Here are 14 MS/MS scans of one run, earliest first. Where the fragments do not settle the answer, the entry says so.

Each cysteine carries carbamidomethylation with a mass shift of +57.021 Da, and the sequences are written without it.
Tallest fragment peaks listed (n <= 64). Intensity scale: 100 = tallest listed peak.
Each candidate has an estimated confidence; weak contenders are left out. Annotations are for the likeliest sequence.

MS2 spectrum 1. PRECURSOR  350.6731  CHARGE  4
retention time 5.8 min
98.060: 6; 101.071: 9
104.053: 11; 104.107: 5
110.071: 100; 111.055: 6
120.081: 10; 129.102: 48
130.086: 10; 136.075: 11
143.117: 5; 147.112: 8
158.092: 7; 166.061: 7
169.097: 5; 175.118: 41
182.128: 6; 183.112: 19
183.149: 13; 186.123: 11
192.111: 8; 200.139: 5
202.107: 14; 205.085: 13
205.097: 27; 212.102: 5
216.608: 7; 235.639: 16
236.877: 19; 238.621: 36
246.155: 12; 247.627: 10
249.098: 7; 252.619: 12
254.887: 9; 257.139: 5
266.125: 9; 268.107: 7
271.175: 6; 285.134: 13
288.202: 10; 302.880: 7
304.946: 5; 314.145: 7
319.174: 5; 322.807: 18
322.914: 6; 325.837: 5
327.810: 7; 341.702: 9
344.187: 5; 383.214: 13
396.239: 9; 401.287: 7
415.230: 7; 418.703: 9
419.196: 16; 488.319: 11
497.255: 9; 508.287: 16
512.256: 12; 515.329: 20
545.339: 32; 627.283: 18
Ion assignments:
- 175.118: y1
- 246.155: y2
- 383.214: y3
- 192.111: y3^2
- 512.256: y4
- 627.283: y5
- 314.145: y5^2
- 186.123: b2
- 415.230: b4
- 158.092: y1-17
- 247.627: y4-18^2
- 418.703: y7-18^2
- 419.196: y7-17^2
- 169.097: b2-17
- 101.071: imm. Q
- 104.053: imm. M
- 110.071: imm. H
Assignment: GKQTMQVDEHAR (0.99)

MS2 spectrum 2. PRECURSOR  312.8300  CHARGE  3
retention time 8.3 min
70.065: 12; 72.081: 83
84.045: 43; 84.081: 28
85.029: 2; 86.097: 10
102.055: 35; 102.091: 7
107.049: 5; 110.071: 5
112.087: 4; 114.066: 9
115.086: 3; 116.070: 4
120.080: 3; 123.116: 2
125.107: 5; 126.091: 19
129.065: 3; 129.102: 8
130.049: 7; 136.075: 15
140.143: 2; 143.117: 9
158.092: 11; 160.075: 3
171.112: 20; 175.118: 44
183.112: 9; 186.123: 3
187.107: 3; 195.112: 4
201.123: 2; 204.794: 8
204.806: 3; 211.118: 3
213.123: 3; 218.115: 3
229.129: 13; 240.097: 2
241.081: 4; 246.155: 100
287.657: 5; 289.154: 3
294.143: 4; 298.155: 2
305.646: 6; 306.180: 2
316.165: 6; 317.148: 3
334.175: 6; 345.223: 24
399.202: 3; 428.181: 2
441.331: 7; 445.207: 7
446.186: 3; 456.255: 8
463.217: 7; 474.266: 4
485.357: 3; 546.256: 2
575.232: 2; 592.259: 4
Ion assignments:
- 175.118: y1
- 246.155: y2
- 345.223: y3
- 474.266: y4
- 171.112: b1
- 334.175: b2
- 463.217: b3
- 592.259: b4
- 158.092: y1-17
- 229.129: y2-17
- 456.255: y4-18
- 316.165: b2-18
- 317.148: b2-17
- 445.207: b3-18
- 446.186: b3-17
- 575.232: b4-17
- 143.117: a1
- 306.180: a2
- 72.081: imm. V
- 84.045: imm. E-18
- 84.081: imm. K-17
- 102.055: imm. E
- 112.087: imm. R-17
- 136.075: imm. Y
Assignment: [Acetyl]-KYEEVAR (0.90)

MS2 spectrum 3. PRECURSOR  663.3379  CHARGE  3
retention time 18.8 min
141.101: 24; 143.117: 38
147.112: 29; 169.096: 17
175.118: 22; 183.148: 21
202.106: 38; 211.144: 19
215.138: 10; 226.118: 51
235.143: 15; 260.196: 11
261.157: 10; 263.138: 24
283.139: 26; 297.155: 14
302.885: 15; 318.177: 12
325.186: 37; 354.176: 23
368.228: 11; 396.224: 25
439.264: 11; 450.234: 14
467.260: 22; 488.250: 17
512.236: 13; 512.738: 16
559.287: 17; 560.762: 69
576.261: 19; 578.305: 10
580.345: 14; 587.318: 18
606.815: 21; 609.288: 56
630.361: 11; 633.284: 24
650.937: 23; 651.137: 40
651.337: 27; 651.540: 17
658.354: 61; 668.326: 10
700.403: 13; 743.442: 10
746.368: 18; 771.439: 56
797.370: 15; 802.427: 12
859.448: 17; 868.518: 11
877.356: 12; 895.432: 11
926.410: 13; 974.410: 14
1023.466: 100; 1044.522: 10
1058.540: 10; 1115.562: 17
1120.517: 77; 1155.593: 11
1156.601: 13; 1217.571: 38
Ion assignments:
- 147.112: y1
- 668.326: y5
- 797.370: y6
- 926.410: y7
- 1023.466: y8
- 512.236: y8^2
- 1120.517: y9
- 560.762: y9^2
- 1217.571: y10
- 609.288: y10^2
- 169.096: b2
- 297.155: b3
- 396.224: b4
- 559.287: b5
- 658.354: b6
- 771.439: b7
- 141.101: a2
- 368.228: a4
- 630.361: a6
- 743.442: a7
- 183.148: int LP-28
- 211.144: int LP
- 226.118: int PQ
- 235.143: int VY-28
- 263.138: int VY
- 325.186: int PQV
- 488.250: int PQVY
- 587.318: int PQVYV
- 700.403: int PQVYVL
- 512.738: y8^2 iso1
Assignment: APQVYVLPPPEEEM[Dioxidation]TKK (0.70)

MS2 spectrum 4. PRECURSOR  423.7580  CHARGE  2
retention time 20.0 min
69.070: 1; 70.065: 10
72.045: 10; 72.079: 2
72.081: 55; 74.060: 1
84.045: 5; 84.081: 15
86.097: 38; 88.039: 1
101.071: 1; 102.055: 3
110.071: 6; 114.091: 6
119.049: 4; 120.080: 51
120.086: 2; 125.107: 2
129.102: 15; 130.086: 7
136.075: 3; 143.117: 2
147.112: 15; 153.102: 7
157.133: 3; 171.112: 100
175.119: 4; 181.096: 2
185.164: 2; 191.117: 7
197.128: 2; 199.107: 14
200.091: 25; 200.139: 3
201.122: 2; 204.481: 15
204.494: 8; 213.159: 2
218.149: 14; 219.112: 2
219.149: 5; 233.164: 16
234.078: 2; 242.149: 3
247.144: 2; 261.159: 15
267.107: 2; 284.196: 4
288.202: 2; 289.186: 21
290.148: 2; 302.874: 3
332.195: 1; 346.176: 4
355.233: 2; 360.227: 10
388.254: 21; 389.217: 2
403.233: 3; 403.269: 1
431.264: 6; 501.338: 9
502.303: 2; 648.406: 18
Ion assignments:
- 147.112: y1
- 218.149: y2
- 289.186: y3
- 388.254: y4
- 501.338: y5
- 648.406: y6
- 199.107: b2
- 346.176: b3
- 129.102: y1-18
- 130.086: y1-17
- 200.139: y2-18
- 201.122: y2-17
- 181.096: b2-18
- 72.045: a1
- 171.112: a2
- 185.164: int IV-28
- 213.159: int IV
- 219.149: int VF-28
- 233.164: int FI-28
- 242.149: int VAA
- 247.144: int VF
- 261.159: int FI
- 284.196: int IVA
- 355.233: int IVAA
- 360.227: int VFI
- 431.264: int FIVA
- 72.081: imm. V
- 84.081: imm. K-17
- 86.097: imm. L/I
- 120.080: imm. F
Assignment: [Acetyl]-GVFIVAAK (0.85)

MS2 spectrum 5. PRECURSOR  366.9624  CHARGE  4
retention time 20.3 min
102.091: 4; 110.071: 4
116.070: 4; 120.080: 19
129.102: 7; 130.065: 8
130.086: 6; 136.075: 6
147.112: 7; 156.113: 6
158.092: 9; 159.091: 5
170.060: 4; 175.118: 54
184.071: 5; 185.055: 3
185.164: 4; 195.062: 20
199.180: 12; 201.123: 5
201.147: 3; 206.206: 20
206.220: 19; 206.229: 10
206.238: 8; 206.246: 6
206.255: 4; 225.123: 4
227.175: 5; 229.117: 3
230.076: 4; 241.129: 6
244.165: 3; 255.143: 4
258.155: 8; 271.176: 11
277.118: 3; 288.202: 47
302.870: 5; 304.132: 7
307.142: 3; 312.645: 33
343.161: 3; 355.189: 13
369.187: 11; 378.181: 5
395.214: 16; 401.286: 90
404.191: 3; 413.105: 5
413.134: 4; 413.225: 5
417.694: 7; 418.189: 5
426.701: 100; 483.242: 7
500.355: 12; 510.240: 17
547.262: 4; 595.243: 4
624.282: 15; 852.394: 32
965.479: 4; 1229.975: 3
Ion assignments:
- 175.118: y1
- 288.202: y2
- 401.286: y3
- 201.147: y3^2
- 500.355: y4
- 258.155: b2
- 395.214: b3
- 510.240: b4
- 624.282: b5
- 312.645: b5^2
- 369.187: b6^2
- 852.394: b7
- 426.701: b7^2
- 965.479: b8
- 483.242: b8^2
- 158.092: y1-17
- 271.176: y2-17
- 241.129: b2-17
- 304.132: b5-17^2
- 417.694: b7-18^2
- 418.189: b7-17^2
- 199.180: int II-28
- 201.123: int LD-28
- 227.175: int II
- 229.117: int LD
- 230.076: int N[Deamidated]N
- 343.161: int N[Deamidated]NL
- 110.071: imm. H
Assignment: TRHN[Deamidated]NLDLVIIR (0.95); TRHNN[Deamidated]LDLVIIR (0.05)
Too few site-determining ions to place the modification firmly.

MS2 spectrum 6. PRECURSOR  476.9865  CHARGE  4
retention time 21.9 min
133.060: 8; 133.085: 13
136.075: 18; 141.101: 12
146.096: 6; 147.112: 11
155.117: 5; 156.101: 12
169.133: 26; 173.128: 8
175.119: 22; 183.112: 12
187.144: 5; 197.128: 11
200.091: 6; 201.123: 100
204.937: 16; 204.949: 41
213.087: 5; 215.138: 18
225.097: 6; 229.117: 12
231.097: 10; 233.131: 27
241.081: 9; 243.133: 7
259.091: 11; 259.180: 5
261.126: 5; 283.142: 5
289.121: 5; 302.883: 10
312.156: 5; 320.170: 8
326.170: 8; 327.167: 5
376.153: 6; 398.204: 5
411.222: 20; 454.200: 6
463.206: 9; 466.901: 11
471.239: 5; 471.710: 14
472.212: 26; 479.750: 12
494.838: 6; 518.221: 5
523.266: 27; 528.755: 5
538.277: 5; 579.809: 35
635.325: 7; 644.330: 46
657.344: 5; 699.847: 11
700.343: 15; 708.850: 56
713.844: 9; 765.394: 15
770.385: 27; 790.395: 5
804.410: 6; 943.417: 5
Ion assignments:
- 175.119: y1
- 411.222: y7^2
- 479.750: y8^2
- 320.170: y8^3
- 523.266: y9^2
- 579.809: y10^2
- 644.330: y11^2
- 708.850: y12^2
- 765.394: y13^2
- 229.117: b2
- 376.153: b3
- 657.344: y6-17
- 804.410: y7-17
- 471.239: y8-17^2
- 635.325: y11-18^2
- 699.847: y12-18^2
- 700.343: y12-17^2
- 312.156: b3-64
- 201.123: a2
- 215.138: int IE-28
- 225.097: int SH
- 231.097: int EE-28
- 233.131: int IM[Oxidation]-28
- 241.081: int EE-18
- 243.133: int IE
- 259.091: int EE
- 261.126: int IM[Oxidation]
Assignment: DIM[Oxidation]IEELSHFSNR[Methyl]GAR (0.80)

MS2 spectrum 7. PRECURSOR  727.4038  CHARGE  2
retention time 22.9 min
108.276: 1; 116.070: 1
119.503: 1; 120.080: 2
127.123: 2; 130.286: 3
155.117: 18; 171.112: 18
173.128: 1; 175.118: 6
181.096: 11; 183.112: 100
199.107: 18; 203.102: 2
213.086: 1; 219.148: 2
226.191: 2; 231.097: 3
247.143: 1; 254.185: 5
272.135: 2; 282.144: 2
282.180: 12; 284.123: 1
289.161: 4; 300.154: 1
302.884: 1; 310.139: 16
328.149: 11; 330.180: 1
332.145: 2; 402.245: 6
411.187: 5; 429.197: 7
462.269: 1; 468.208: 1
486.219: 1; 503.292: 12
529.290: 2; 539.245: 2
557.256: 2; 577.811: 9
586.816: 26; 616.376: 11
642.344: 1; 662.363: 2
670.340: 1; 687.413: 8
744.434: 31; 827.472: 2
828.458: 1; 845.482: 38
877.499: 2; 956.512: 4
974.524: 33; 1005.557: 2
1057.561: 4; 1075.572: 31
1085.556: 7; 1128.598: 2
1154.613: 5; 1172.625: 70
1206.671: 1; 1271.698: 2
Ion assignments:
- 175.118: y1
- 289.161: y2
- 402.245: y3
- 503.292: y4
- 616.376: y5
- 687.413: y6
- 744.434: y7
- 845.482: y8
- 974.524: y9
- 1075.572: y10
- 1172.625: y11
- 586.816: y11^2
- 1271.698: y12
- 183.112: b2
- 282.180: b3
- 272.135: y2-17
- 827.472: y8-18
- 828.458: y8-17
- 956.512: y9-18
- 1057.561: y10-18
- 1154.613: y11-18
- 577.811: y11-18^2
- 462.269: b5-18
- 155.117: a2
- 254.185: a3
- 171.112: int PT-28
- 181.096: int PT-18
- 199.107: int PT
- 203.102: int TE-28
- 213.086: int TE-18
- 231.097: int TE
- 310.139: int PTE-18
- 328.149: int PTE
- 332.145: int TET
- 429.197: int PTET
- 486.219: int PTETG
- 557.256: int PTETGA
Assignment: [Delta:H(2)C(2)]-VGVPTETGALTLNR (0.85)

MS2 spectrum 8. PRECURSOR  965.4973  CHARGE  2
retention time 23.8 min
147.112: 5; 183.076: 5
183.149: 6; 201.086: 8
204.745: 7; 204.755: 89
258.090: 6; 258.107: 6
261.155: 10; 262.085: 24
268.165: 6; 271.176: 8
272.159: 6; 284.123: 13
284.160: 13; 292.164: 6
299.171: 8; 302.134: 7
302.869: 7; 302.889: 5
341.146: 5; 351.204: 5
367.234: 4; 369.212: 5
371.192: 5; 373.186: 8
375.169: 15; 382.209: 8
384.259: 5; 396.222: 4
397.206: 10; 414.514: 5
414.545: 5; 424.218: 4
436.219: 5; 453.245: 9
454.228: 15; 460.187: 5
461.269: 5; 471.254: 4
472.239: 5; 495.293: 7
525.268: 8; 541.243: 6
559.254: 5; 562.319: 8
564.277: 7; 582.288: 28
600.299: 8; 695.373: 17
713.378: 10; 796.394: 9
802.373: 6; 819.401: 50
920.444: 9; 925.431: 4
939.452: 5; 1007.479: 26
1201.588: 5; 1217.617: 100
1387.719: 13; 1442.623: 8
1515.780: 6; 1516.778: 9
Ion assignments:
- 147.112: y1
- 261.155: y2
- 461.269: y4
- 562.319: y5
- 819.401: y7
- 920.444: y8
- 1007.479: y9
- 1217.617: y11
- 1387.719: y13
- 1515.780: y15
- 201.086: b2
- 302.134: b3
- 472.239: b5
- 600.299: b7
- 713.378: b8
- 802.373: y7-17
- 183.076: b2-18
- 284.123: b3-18
- 397.206: b4-18
- 454.228: b5-18
- 525.268: b6-18
- 582.288: b7-18
- 695.373: b8-18
- 258.090: int PC
- 262.085: int CT
- 268.165: int GLP
- 272.159: int TLG
- 299.171: int LGAG
- 460.187: int TPCT
- 559.254: int PCTTV
- 1516.778: y15 iso1
Assignment: Q[Deamidated]ATLGAGLPISTPCTTVNK (0.99)

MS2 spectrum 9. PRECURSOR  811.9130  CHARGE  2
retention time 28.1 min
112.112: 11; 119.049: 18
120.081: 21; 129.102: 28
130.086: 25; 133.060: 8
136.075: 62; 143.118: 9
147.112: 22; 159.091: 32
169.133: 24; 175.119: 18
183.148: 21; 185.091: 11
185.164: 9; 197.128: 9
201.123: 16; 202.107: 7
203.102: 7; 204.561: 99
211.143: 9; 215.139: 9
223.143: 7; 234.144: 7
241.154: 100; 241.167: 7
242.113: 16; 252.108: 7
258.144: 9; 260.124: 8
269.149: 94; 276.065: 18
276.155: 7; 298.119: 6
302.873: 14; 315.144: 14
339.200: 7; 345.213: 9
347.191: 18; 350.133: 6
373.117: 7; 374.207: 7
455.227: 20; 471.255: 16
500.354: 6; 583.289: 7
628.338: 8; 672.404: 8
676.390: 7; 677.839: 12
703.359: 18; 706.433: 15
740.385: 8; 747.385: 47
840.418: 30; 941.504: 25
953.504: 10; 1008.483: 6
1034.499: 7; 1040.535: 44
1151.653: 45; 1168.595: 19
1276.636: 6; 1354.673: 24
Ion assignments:
- 147.112: y1
- 276.155: y2
- 347.191: y3
- 703.359: y6
- 840.418: y7
- 953.504: y8
- 1040.535: y9
- 1168.595: y10
- 1354.673: y11
- 677.839: y11^2
- 269.149: b2
- 455.227: b3
- 583.289: b4
- 1034.499: b8
- 1276.636: b10
- 129.102: y1-18
- 130.086: y1-17
- 258.144: y2-18
- 241.154: a2
- 201.123: int SI
- 252.108: int HN
- 315.144: int WQ
- 159.091: imm. W
Assignment: [Delta:H(2)C(2)]-ELWQSIHNLEAEK (0.75)

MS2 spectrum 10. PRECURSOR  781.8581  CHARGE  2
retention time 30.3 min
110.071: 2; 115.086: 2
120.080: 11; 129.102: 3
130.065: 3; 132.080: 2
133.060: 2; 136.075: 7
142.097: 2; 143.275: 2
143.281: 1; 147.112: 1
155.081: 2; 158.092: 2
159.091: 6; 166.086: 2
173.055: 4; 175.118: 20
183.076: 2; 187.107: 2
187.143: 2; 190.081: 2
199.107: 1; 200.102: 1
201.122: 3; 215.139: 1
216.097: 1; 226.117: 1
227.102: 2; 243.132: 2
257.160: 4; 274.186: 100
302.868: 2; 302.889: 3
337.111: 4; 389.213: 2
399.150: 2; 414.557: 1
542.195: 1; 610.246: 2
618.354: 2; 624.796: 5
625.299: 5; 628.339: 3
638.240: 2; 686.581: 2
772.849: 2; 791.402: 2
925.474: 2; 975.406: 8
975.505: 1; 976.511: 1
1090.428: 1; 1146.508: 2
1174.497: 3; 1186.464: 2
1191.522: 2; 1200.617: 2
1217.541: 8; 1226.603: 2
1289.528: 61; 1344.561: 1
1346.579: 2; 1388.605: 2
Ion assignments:
- 175.118: y1
- 274.186: y2
- 389.213: y3
- 925.474: y7
- 1226.603: y10
- 200.102: b2
- 337.111: b3
- 638.240: b6
- 1174.497: b10
- 1289.528: b11
- 1388.605: b12
- 158.092: y1-17
- 257.160: y2-17
- 1346.579: y11-17
- 183.076: b2-17
- 610.246: a6
- 1146.508: a10
- 772.849: p-18^2
- 215.139: int EL-28
- 243.132: int EL
- 120.080: imm. F
Assignment: AQDTAELFFEDVR with a sodium ion in place of a proton (+21.982 Da) (unlocalised) (0.90)

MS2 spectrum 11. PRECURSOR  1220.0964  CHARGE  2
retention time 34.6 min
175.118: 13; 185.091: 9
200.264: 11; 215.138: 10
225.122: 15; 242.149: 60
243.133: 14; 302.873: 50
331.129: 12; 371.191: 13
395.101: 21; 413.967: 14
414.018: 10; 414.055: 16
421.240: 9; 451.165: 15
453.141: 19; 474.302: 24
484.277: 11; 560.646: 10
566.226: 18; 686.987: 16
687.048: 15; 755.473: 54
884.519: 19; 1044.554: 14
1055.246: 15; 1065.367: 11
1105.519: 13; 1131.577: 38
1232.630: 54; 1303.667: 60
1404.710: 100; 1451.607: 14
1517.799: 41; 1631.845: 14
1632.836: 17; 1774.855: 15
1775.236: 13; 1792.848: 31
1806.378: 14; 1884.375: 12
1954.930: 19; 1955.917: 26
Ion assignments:
- 175.118: y1
- 474.302: y4
- 755.473: y7
- 884.519: y8
- 1044.554: y9
- 1131.577: y10
- 1232.630: y11
- 1303.667: y12
- 1404.710: y13
- 1517.799: y14
- 1632.836: y15
- 1792.848: y16
- 1955.917: y17
- 242.149: b2
- 484.277: b4
- 1774.855: y16-18
- 225.122: b2-17
- 215.138: int LT
- 243.133: int LE
- 371.191: int QLE
- 453.141: int EYC
- 566.226: int LEYC
Assignment: LQLEYCN[Deamidated]LTATSCEPLASVLR (0.98)

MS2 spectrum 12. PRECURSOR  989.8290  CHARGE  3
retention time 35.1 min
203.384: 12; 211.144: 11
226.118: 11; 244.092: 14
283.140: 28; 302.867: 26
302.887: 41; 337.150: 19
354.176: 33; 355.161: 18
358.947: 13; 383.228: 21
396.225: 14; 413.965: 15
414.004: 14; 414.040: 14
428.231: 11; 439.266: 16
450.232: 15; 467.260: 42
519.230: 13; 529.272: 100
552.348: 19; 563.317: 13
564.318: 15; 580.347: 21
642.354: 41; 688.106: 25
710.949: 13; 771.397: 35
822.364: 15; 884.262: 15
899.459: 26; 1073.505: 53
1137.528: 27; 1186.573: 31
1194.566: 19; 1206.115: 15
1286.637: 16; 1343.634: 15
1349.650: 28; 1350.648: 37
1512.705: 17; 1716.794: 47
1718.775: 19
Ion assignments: nothing assigned
Assignment: unassigned

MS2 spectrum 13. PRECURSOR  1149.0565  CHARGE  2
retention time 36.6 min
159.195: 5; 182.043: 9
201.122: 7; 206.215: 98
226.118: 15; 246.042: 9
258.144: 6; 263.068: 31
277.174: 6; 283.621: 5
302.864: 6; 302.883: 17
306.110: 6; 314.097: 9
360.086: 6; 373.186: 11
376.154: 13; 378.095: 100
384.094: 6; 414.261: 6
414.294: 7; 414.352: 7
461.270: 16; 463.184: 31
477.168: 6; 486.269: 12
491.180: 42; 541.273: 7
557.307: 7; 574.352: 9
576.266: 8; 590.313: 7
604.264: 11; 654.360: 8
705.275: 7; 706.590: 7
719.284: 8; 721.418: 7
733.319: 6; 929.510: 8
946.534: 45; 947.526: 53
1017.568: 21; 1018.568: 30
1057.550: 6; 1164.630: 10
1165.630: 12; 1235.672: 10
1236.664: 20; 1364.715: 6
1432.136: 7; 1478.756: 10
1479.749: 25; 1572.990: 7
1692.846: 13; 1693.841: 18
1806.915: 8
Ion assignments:
- 461.270: y4
- 574.352: y5
- 721.418: y6
- 946.534: y8
- 1017.568: y9
- 1164.630: y10
- 1235.672: y11
- 1364.715: y12
- 1479.749: y13
- 1693.841: y15
- 1806.915: y16
- 263.068: b2
- 378.095: b3
- 491.180: b4
- 604.264: b5
- 719.284: b6
- 258.144: y2-17
- 929.510: y8-17
- 314.097: b3-64
- 360.086: b3-18
- 463.184: a4
- 576.266: a5
- 201.122: int LS
- 226.118: int PQ
- 373.186: int PQF
- 376.154: int M[Oxidation]DL
- 486.269: int PQFL
- 1165.630: y10 iso1
Assignment: DM[Oxidation]DLIDVN[Deamidated]EAFAPQFLSVQK (0.85); DM[Oxidation]DLIDVNEAFAPQFLSVQK isolated at M+1 (0.10)
The 1 Da shift has two readings: isotope or deamidation.

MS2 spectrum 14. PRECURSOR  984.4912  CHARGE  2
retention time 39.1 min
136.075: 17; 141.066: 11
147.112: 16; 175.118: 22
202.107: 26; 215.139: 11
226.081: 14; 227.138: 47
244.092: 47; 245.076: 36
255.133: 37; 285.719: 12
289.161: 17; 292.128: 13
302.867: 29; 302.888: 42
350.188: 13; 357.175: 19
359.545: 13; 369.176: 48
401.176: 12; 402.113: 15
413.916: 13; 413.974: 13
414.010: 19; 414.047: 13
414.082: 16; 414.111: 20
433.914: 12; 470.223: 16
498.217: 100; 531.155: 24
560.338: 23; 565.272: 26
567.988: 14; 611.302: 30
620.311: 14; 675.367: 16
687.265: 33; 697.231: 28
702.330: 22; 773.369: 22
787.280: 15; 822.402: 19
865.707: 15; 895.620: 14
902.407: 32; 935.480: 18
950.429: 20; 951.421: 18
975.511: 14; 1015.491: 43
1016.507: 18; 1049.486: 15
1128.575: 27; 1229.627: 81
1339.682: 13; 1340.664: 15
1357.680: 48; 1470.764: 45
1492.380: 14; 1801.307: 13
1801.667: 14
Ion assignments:
- 175.118: y1
- 289.161: y2
- 565.272: y4
- 702.330: y5
- 773.369: y6
- 902.407: y7
- 1015.491: y8
- 1128.575: y9
- 1229.627: y10
- 1357.680: y11
- 1470.764: y12
- 255.133: b2
- 369.176: b3
- 498.217: b4
- 611.302: b5
- 401.176: y3-17
- 1339.682: y11-18
- 1340.664: y11-17
- 822.402: b7-18
- 935.480: b8-18
- 227.138: a2
- 470.223: a4
- 215.139: int TL
- 226.081: int NE-18
- 244.092: int NE
- 357.175: int LNE
Assignment: [Delta:H(2)C(2)]-DLNELQTLIEAHFENR (0.85)

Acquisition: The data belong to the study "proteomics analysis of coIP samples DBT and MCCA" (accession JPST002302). The sample comes from Mus musculus. Enzymatic digestion was performed using trypsin. Instrument = Q Exactive; fragmentation = HCD.